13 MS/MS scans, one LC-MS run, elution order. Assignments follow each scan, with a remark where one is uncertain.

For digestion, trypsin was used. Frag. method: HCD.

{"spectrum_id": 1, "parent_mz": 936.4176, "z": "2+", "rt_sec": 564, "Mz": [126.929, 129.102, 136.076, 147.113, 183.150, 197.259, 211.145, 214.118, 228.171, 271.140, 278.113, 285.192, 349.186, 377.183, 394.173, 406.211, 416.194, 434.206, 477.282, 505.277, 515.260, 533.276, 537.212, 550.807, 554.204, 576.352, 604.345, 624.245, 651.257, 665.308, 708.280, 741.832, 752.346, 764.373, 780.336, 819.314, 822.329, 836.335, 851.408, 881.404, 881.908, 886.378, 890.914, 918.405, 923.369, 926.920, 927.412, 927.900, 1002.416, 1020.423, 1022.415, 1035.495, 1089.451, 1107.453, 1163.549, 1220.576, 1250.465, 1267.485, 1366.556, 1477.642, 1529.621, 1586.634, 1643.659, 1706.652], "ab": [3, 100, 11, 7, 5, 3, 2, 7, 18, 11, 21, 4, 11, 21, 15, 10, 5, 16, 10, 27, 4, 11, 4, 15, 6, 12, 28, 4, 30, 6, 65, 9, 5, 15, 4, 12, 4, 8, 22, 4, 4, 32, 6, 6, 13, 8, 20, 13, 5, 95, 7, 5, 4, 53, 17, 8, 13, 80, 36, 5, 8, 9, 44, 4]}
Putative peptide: VKGGYVC(cam)SPSQGPC(cam)C(cam)SK via the M+1 peak (confidence 99%)
Labelled peaks:
  129.102 y1-H2O
  1020.423 y9
  1267.485 y11
  708.280 y6
  1107.453 y10
  1643.659 y15
  1366.556 y12
  886.378 y16²⁺
  651.257 y5
  604.345 b6
  505.277 b5
  851.408 b8
  278.113 int. GGY
  377.183 int. GGYV
  927.412 parent-NH3²⁺
  228.171 b2
  1163.549 b11
  764.373 b7
  394.173 y3
  1250.465 y11-NH3
  923.369 y8
  576.352 a6
  819.314 y7-NH3
  136.076 imm(Y)
  477.282 a5
  406.211 int. KGGY
  1586.634 y14
  836.335 y7
  1220.576 b12
  926.920 parent-H2O²⁺
  1529.621 y13
  147.113 y1
  554.204 y4
  1002.416 y9-H2O
  1477.642 b14
  1035.495 b10
  285.192 b3
  822.329 y15²⁺
  1089.451 y10-H2O
  211.145 b2-NH3

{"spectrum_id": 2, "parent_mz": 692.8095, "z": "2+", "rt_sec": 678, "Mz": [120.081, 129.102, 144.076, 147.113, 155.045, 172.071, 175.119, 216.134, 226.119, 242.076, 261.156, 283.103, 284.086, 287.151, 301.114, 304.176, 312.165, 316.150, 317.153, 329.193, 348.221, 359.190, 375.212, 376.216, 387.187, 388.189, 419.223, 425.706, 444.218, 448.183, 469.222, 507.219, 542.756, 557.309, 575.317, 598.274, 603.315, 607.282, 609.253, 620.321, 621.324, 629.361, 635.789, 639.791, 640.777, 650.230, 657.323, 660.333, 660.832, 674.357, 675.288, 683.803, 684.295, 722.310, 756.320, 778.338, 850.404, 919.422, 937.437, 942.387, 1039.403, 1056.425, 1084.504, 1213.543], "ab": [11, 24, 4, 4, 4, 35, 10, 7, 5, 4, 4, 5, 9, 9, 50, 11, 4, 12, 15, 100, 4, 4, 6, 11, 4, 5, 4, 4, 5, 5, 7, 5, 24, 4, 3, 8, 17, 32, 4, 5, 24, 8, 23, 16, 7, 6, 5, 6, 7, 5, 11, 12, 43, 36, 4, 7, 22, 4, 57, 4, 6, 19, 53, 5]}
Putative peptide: NGEFSKDYDGPR (confidence 75%); alternatively none of these (confidence 25%)
Labelled peaks:
  329.193 y3
  937.437 y8
  1084.504 y9
  301.114 b3
  684.295 parent-NH3²⁺
  722.310 y6
  172.071 b2
  607.282 y5
  542.756 y9²⁺
  635.789 y11²⁺
  850.404 y7
  1056.425 b9
  683.803 parent-H2O²⁺
  120.081 imm(F)
  175.119 y1
  284.086 b3-NH3
  598.274 y10-H2O²⁺
  469.222 y8²⁺
  216.134 int. SK
  778.338 b7
  1039.403 b9-NH3
  444.218 y4
  283.103 b3-H2O
  448.183 b4
  1213.543 y10
  425.706 y7²⁺
  155.045 b2-NH3
  919.422 y8-H2O
  312.165 y3-NH3
  144.076 a2

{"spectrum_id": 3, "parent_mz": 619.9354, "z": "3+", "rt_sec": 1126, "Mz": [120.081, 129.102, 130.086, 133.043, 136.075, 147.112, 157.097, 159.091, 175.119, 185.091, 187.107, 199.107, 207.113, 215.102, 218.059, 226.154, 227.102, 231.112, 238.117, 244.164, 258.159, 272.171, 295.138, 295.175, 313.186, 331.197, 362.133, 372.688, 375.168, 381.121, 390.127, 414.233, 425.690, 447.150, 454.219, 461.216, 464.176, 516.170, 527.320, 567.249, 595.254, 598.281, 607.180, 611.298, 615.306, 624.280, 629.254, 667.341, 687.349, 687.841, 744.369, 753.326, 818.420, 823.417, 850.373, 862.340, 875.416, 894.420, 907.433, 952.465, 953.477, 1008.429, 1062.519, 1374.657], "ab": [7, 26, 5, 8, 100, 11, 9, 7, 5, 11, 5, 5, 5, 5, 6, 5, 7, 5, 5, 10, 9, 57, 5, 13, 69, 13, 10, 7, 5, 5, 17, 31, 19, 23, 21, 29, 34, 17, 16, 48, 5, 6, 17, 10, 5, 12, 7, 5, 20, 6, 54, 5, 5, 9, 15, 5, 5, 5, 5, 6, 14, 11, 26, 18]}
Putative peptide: KDLSGNYDDPEYPGC(cam)K (confidence 90%)
Labelled peaks:
  136.075 imm(Y)
  461.216 y4
  129.102 y1-H2O
  425.690 y7²⁺
  850.373 y7
  624.280 y5
  1008.429 b9
  147.112 y1
  133.043 imm(C(cam))
  227.102 b2-NH3
  598.281 b6-NH3
  753.326 y6
  615.306 b6
  130.086 y1-NH3
  231.112 y4²⁺

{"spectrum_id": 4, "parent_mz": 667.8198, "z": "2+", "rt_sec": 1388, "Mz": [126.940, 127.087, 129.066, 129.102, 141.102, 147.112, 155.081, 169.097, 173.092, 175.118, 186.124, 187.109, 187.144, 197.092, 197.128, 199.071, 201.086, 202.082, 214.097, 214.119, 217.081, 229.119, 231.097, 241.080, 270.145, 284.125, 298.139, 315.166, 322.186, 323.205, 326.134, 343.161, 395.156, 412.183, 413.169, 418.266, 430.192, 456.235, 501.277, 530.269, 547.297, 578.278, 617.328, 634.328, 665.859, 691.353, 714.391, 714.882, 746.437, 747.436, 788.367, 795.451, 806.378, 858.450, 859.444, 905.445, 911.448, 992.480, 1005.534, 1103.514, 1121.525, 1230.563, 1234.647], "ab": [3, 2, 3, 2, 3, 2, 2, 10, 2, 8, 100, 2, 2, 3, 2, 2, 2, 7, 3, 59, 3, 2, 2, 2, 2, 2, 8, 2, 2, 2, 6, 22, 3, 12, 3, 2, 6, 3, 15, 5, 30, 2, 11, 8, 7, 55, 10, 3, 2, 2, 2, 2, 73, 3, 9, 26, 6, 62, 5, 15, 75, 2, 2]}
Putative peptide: NVESVDGSPGAFR (confidence 99%)
Labelled peaks:
  186.124 a2
  1121.525 y11
  806.378 y8
  992.480 y10
  214.119 b2
  691.353 y7
  547.297 y5
  905.445 y9
  343.161 b3
  1103.514 y11-H2O
  412.183 b4-H2O
  169.097 int. SV-H2O
  634.328 y6
  175.118 y1
  326.134 b3-NH3
  430.192 b4
  530.269 y5-NH3
  413.169 b4-NH3
  217.081 int. ES
  197.092 b2-NH3
  129.066 int. GA
  315.166 a3
  199.071 int. ES-H2O
  322.186 y2
  187.109 int. SV
  127.087 int. PG-CO
  788.367 y8-H2O
  155.081 int. PG
  229.119 int. VE

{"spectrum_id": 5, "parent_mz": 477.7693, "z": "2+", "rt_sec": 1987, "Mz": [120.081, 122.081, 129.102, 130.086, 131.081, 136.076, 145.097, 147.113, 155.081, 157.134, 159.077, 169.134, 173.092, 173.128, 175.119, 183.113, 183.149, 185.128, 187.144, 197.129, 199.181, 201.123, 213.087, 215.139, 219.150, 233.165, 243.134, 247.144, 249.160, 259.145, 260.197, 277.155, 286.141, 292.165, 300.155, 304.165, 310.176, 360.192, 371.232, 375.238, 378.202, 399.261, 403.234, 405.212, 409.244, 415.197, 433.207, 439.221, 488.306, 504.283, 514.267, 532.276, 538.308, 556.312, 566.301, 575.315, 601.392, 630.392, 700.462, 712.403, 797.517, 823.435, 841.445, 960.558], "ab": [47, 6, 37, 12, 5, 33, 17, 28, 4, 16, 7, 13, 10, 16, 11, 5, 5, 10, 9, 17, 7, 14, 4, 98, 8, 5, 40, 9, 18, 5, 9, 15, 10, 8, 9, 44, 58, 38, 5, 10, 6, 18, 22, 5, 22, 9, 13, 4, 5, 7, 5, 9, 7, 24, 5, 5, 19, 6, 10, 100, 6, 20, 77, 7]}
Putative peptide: IEGVFVYK (confidence 99%)
Labelled peaks:
  712.403 y6
  215.139 a2
  841.445 y7
  310.176 y2
  120.081 imm(F)
  304.165 int. GVF
  243.134 b2
  129.102 y1-H2O
  136.076 imm(Y)
  147.113 y1
  556.312 y4
  409.244 y3
  403.234 int. GVFV
  823.435 y7-H2O
  433.207 int. EGVF
  130.086 y1-NH3
  286.141 int. EGV
  247.144 int. VF
  300.155 b3
  292.165 y2-H2O
  219.150 int. VF-CO

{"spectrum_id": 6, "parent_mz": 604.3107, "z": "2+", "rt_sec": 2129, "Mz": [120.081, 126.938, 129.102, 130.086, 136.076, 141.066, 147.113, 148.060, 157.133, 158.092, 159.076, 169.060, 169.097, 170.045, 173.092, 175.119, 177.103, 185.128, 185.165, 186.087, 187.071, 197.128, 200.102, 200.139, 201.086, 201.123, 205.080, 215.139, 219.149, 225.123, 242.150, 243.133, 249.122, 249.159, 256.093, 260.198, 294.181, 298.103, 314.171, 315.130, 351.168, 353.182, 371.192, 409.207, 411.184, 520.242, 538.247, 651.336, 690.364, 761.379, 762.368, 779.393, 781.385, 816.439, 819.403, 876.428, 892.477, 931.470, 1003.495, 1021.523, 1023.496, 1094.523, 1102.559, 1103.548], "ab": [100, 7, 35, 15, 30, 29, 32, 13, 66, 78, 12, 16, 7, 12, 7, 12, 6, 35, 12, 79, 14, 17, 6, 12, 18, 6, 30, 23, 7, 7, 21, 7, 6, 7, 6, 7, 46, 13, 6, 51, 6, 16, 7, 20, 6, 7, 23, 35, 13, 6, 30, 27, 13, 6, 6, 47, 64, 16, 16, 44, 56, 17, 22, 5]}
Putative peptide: NAELQLEDFK via the M+1 peak (confidence 90%)
Labelled peaks:
  120.081 imm(F)
  186.087 b2
  158.092 a2
  892.477 y7
  315.130 b3
  294.181 y2
  1021.523 y8
  129.102 y1-H2O
  651.336 y5
  147.113 y1
  762.368 y6-NH3
  779.393 y6
  538.247 y4
  215.139 int. EL-CO
  242.150 int. LQ
  409.207 y3
  201.086 int. AE
  353.182 int. ELQ-H2O
  169.060 b2-NH3
  130.086 y1-NH3
  298.103 b3-NH3
  225.123 int. EL-H2O
  371.192 int. ELQ
  243.133 int. EL
  520.242 y4-H2O
  173.092 int. AE-CO
  761.379 y6-H2O
  411.184 b4-NH3
  314.171 int. AEL

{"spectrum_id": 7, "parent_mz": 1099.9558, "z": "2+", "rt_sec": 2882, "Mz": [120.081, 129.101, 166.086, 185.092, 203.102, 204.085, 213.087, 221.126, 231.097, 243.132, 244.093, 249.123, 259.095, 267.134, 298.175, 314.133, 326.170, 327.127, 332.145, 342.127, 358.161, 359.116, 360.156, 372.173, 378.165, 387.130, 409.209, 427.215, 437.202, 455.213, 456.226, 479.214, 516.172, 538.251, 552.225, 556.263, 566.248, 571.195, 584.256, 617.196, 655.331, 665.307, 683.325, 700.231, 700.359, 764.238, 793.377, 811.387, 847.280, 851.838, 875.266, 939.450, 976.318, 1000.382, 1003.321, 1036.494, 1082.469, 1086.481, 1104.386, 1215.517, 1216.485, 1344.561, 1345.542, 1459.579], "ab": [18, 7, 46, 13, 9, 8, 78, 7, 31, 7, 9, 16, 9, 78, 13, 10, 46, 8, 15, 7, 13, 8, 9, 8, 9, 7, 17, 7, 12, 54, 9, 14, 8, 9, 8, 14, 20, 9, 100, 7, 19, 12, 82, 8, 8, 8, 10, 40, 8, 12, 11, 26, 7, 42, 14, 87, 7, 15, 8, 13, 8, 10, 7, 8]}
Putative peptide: PDIEEVQQM(ox)EEDNETETF (confidence 99%)
Labelled peaks:
  584.256 b5
  683.325 b6
  213.087 b2
  267.134 y2
  455.213 b4
  166.086 y1
  326.170 b3
  811.387 b7
  231.097 int. ET
  566.248 b5-H2O
  655.331 a6
  120.081 imm(F)
  249.123 y2-H2O
  332.145 int. TET
  1086.481 b9
  479.214 y4-H2O
  556.263 a5
  185.092 a2
  358.161 int. DIE
  298.175 a3
  1215.517 b10
  665.307 b6-H2O
  437.202 b4-H2O
  793.377 b7-H2O
  314.133 int. TET-H2O
  1344.561 b11
  203.102 int. ET-CO
  378.165 y3-H2O
  244.093 int. NE
  1459.579 b12
  243.132 int. IE

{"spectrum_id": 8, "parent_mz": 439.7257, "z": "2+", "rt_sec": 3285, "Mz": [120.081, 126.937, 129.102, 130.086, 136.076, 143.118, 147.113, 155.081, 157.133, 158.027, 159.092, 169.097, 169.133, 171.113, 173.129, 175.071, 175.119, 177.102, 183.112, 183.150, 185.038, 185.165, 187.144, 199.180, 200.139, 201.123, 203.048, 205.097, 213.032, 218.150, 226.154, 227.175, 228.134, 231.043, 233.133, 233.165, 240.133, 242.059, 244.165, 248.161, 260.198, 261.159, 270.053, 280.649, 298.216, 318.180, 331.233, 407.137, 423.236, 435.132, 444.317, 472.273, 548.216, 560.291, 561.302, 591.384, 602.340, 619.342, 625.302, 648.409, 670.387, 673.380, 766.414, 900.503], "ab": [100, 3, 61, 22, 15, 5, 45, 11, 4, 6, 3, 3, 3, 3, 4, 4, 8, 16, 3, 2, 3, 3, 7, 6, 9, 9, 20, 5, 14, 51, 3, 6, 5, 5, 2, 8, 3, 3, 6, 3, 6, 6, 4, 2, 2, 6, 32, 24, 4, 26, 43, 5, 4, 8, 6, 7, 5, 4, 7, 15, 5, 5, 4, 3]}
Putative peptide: C(pyrocam)SGFLLAK (confidence 75%); alternatively none of these (confidence 25%)
Labelled peaks:
  120.081 imm(F)
  129.102 y1-H2O
  218.150 y2
  147.113 y1
  444.317 y4
  331.233 y3
  435.132 b4
  407.137 a4
  130.086 y1-NH3
  203.048 a2
  177.102 int. GF-CO
  648.409 y6
  213.032 b2-H2O
  200.139 y2-H2O
  201.123 y2-NH3
  233.165 int. FL-CO
  591.384 y5
  227.175 int. LL
  318.180 int. GFL
  199.180 int. LL-CO
  261.159 int. FL
  205.097 int. GF
  231.043 b2
  548.216 b5
  270.053 b3-H2O

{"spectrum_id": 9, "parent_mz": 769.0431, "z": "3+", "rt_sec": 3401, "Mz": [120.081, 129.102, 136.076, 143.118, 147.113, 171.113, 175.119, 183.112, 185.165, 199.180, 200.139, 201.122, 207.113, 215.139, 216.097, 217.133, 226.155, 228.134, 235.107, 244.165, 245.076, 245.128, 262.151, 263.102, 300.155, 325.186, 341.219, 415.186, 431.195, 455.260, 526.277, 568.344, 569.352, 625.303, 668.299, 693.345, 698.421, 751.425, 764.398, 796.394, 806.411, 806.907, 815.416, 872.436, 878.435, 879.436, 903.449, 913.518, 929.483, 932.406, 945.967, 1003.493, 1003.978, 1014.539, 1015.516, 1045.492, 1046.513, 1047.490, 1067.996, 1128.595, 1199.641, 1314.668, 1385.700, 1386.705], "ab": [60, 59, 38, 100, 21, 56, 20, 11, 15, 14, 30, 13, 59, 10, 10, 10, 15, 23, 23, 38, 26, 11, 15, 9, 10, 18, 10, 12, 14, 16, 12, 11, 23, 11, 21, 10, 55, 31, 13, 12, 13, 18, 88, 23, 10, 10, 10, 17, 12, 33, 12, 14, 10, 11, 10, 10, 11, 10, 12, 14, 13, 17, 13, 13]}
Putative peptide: none found

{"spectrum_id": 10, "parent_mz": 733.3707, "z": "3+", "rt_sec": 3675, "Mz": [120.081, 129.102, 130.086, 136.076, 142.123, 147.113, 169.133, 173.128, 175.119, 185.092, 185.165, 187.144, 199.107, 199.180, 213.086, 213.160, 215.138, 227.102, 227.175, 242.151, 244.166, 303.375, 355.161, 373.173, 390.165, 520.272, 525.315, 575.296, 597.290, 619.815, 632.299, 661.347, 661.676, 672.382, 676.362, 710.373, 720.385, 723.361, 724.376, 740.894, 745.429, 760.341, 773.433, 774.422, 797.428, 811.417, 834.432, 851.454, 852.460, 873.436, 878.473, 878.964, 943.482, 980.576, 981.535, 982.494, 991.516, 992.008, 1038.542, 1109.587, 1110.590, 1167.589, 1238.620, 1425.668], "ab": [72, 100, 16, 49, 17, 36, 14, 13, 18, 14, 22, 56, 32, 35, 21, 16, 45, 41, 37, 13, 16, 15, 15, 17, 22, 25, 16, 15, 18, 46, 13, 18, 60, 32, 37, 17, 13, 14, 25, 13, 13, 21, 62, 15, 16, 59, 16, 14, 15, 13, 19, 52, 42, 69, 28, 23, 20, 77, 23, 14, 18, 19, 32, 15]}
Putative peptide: RAPVTFTPDSDSITIDFTSK (confidence 90%)
Labelled peaks:
  129.102 y1-H2O
  120.081 imm(F)
  773.433 b7
  811.417 y7
  147.113 y1
  672.382 b6
  597.290 y5
  710.373 y6
  130.086 y1-NH3
  525.315 b5
  1425.668 y13

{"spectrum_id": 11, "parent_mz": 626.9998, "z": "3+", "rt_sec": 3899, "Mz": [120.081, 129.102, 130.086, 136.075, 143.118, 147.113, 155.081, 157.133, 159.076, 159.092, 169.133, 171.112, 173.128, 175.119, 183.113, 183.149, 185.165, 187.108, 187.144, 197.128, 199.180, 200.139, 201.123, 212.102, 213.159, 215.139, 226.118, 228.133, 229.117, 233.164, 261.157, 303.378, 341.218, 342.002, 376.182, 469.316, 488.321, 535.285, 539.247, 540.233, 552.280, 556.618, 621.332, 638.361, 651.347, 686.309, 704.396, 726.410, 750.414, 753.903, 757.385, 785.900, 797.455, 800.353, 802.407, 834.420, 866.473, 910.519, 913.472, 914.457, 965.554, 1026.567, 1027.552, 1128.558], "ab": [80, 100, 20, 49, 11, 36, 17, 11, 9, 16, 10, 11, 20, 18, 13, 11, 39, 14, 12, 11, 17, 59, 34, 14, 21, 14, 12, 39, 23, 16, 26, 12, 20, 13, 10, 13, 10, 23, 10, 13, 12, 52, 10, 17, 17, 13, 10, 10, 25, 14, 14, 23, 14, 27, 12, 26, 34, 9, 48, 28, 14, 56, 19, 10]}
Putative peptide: KNPQAVLDVLNFYDGGK via the M+1 peak (confidence 99%)
Labelled peaks:
  129.102 y1-H2O
  120.081 imm(F)
  136.075 imm(Y)
  147.113 y1
  866.473 b8
  800.353 y7
  261.157 y3
  130.086 y1-NH3
  638.361 b6
  187.108 y2-NH3
  686.309 y6
  226.118 b2-NH3
  539.247 y5
  376.182 y4
  621.332 b6-NH3

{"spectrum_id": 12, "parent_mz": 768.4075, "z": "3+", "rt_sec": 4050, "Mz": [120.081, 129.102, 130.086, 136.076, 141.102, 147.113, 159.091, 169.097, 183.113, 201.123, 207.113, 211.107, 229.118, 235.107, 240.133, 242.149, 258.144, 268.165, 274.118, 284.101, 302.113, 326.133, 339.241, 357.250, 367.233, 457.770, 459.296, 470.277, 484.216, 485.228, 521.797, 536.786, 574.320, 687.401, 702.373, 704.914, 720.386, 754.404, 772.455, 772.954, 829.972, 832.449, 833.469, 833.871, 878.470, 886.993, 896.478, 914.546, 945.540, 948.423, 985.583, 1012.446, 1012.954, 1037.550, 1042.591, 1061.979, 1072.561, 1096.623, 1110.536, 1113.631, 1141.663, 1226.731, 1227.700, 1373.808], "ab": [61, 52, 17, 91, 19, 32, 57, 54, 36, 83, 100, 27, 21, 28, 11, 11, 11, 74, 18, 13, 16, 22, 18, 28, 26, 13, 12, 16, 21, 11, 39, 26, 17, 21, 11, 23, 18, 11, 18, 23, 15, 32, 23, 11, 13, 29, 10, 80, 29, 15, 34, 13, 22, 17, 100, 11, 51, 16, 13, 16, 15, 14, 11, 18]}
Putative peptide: EVDWNN(deam)GIFLQAPGKFQPLK via the M+1 peak (confidence 85%); alternatively none of these (confidence 15%)
Labelled peaks:
  201.123 a2
  914.546 y8
  120.081 imm(F)
  159.091 imm(W)
  129.102 y1-H2O
  985.583 y9
  147.113 y1
  886.993 y16²⁺
  357.250 y3
  211.107 b2-H2O
  772.954 y14²⁺ M+1
  326.133 b3-H2O
  687.401 y12²⁺
  229.118 b2
  1373.808 y12
  339.241 y3-H2O
  772.455 y14²⁺
  130.086 y1-NH3
  1037.550 y18²⁺
  1096.623 y10-NH3
  1113.631 y10
  829.972 y15²⁺
  1226.731 y11
  878.470 y16-NH3²⁺
  457.770 y8²⁺

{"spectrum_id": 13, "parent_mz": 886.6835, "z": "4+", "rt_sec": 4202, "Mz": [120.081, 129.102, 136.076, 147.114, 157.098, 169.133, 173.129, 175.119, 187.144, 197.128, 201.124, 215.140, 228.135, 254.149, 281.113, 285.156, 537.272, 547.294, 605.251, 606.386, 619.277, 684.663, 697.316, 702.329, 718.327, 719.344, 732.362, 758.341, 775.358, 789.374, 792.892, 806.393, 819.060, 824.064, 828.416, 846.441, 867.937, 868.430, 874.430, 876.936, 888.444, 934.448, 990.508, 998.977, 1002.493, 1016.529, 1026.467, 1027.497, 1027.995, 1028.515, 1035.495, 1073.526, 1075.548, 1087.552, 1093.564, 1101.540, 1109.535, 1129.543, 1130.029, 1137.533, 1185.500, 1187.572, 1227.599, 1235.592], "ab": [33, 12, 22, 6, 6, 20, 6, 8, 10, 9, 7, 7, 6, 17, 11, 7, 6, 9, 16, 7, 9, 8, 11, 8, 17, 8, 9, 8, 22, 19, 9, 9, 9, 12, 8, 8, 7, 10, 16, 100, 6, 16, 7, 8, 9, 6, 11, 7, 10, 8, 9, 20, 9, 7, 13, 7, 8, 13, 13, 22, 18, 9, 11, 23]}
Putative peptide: AFENELSVQAPVGFWDPAGFTADGSVEDFKRR via the M+1 peak (confidence 85%); alternatively none of these (confidence 15%)
Labelled peaks:
  876.936 y16²⁺
  120.081 imm(F)
  254.149 int. PVG
  934.448 y17²⁺
  1129.543 y20²⁺
  1093.564 y9
  1227.599 y22²⁺
  1027.995 y18²⁺ M+1
  868.430 y16-NH3²⁺
  1075.548 y9-H2O
  792.892 y14²⁺
  547.294 y9²⁺
  175.119 y1
  828.416 y15²⁺
  702.329 int. PVGFWD
  1027.497 y18²⁺
  606.386 y4
  867.937 y16-H2O²⁺